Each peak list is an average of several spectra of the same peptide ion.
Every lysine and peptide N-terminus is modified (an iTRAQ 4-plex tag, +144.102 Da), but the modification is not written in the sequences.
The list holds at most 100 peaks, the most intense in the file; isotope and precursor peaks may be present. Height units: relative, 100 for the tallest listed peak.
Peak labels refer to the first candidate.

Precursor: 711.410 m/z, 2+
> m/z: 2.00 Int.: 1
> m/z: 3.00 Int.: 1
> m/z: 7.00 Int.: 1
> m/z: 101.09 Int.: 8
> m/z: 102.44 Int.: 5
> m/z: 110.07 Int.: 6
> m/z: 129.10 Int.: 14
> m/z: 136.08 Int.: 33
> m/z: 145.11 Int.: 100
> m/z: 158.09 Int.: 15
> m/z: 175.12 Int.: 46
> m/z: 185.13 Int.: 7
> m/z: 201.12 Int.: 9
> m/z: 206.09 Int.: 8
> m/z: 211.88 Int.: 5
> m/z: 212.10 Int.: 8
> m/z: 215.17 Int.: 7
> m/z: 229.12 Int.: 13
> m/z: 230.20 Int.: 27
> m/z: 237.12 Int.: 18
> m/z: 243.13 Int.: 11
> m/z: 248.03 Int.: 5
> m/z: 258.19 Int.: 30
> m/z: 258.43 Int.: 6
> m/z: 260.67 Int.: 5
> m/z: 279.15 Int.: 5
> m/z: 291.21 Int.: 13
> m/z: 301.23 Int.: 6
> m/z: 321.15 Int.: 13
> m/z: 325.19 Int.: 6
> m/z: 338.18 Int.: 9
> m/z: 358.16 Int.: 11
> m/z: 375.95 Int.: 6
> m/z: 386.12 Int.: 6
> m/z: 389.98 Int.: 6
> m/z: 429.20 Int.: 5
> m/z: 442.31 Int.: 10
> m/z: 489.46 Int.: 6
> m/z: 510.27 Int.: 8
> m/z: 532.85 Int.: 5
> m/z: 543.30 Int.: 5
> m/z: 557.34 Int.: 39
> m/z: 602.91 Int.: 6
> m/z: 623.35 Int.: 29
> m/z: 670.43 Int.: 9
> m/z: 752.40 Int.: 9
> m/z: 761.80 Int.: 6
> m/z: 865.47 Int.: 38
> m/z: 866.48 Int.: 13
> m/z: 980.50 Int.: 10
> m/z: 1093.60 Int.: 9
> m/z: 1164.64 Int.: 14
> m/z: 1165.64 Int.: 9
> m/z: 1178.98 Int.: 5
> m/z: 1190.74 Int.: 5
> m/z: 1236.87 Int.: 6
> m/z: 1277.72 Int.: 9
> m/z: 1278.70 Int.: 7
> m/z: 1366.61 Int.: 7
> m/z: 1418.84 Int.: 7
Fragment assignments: 136.08 is immonium Y, 145.11 is cleaved tag, 158.09 is y1-NH3, 175.12 is y1, 185.13 is internal AL, 201.12 is internal LD-CO, 229.12 is internal LD, 230.20 is a1, 243.13 is internal LE, 258.19 is b1, 301.23 is a2, 321.15 is y2-NH3, 338.18 is y2, 358.16 is internal DLE, 442.31 is b3, 510.27 is y4, 557.34 is b4, 623.35 is y5, 670.43 is b5, 752.40 is y6, 865.47 is y7, 866.48 is y7 isotope, 980.50 is y8, 1093.60 is y9, 1164.64 is y10, 1165.64 is y10 isotope
Match: LALDLEIATYR
Reliability: 99%
Modified residues: only the fixed ones | Chemical formula: C62[13C]3H108N15[15N]O19 | Explained intensity: 71% | Cleavages seen: 9 of 10 | Residues whose order the peaks leave open: A8-T9

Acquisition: The sample was obtained from Arabidopsis thaliana. Fragmentation | HCD.